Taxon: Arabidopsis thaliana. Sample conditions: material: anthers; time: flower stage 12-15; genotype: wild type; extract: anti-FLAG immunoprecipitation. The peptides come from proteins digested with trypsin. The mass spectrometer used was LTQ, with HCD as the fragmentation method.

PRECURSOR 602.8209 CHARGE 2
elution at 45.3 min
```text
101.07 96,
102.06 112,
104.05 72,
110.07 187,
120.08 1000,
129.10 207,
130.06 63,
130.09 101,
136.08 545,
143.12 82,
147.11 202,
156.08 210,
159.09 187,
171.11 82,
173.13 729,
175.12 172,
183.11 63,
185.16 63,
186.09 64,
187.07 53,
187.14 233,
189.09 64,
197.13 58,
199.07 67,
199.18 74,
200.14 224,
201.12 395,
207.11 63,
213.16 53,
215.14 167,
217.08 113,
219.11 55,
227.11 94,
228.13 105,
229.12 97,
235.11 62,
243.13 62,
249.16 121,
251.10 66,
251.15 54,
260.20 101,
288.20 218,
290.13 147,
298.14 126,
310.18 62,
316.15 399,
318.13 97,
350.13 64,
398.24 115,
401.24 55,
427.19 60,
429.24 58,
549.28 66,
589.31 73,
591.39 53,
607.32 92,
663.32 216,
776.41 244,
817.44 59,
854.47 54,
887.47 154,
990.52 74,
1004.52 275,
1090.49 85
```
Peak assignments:
175.12,y1
549.28,y4
663.32,y5
776.41,y6
1004.52,y8
201.12,b2
316.15,b3
429.24,b4
318.13,y2-NH3
183.11,b2-H2O
298.14,b3-H2O
173.13,a2
401.24,a4
Peptide candidates:
* SIDILNTLC(cam)R, probability 99%
Formula: C50H89N15O17S
Calculated mass: 1203.6282 Da
Matched intensity: 31%
Backbone bonds with an ion: 6 of 9
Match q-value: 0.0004